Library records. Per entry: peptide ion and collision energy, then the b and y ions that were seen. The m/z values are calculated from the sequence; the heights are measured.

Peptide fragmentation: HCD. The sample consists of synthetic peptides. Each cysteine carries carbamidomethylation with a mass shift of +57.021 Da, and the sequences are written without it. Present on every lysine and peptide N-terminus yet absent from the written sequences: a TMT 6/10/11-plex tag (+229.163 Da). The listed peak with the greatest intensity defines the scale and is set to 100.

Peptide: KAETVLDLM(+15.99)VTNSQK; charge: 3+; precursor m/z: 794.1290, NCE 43
294.218 3 b1^2
329.736 3 b2^2
376.276 26 y1
394.258 26 b3^2
444.781 33 b4^2
494.316 23 b5^2
504.334 9 y2
550.858 10 b6^2
587.428 7 b1
591.366 13 y3
608.371 100 b7^2
658.465 3 b2
664.913 6 b8^2
705.409 11 y4
787.508 6 b3
806.457 11 y5
888.555 6 b4
905.525 4 y6
987.624 3 b5
1100.708 2 b6
1215.735 6 b7

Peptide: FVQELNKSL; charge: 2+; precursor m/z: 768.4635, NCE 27
377.239 59 b1
476.307 56 b2
576.392 14 y3
604.366 22 b3
659.400 100 b7^2
690.435 21 y4
702.916 69 b8^2
733.408 43 b4
803.519 39 y5
846.492 16 b5
932.561 20 y6
960.535 13 b6
1060.620 36 y7
1159.688 35 y8

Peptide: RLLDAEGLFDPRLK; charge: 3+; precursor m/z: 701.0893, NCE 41
323.234 2 y3^2
364.237 1 b4^2
371.760 100 y4^2
376.276 11 y1
386.271 4 b1
489.360 10 y2
492.787 1 b7^2
727.466 9 b4
742.514 3 y4
927.546 1 b6
1359.747 5 b10

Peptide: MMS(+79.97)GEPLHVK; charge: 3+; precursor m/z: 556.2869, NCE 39
306.705 60 y3^2
361.211 15 b1
363.247 5 y4^2
376.276 99 y1
411.774 9 y5^2
475.344 100 y2
492.251 7 b2
612.403 42 y3
725.487 6 y4
822.540 4 y5
845.314 10 b5
1055.450 2 b7

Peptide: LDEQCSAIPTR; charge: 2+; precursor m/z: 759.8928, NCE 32
175.119 71 y1
343.254 43 b1
373.219 100 y3
458.281 100 b2
486.303 14 y4
587.324 43 b3
644.373 14 y6
715.382 29 b4
804.403 14 y7
875.413 14 b5
932.462 43 y8
962.445 29 b6
1033.482 86 b7
1061.504 86 y9
1146.566 86 b8
1176.531 57 y10
1344.667 14 b10

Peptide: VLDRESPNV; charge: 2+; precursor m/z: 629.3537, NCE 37
118.086 3 y1
232.129 21 y2
329.182 91 y3
329.239 72 b1
357.229 38 b4^2
416.214 15 y4
421.750 43 b5^2
442.323 33 b2
465.266 62 b6^2
513.793 11 b7^2
557.350 100 b3
570.814 79 b8^2
701.358 77 y6
713.451 4 b4
816.385 16 y7
842.493 4 b5
929.469 63 y8
1140.621 3 b8

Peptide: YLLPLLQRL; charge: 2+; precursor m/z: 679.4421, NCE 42
132.102 3 y1
288.203 9 y2
393.234 69 b1
416.262 7 y3
506.318 73 b2
529.346 6 y4
613.895 5 b8^2
619.402 100 b3
642.430 2 y5
716.454 7 b4
739.482 39 y6
829.539 36 b5
852.567 24 y7
942.623 8 b6
965.651 16 y8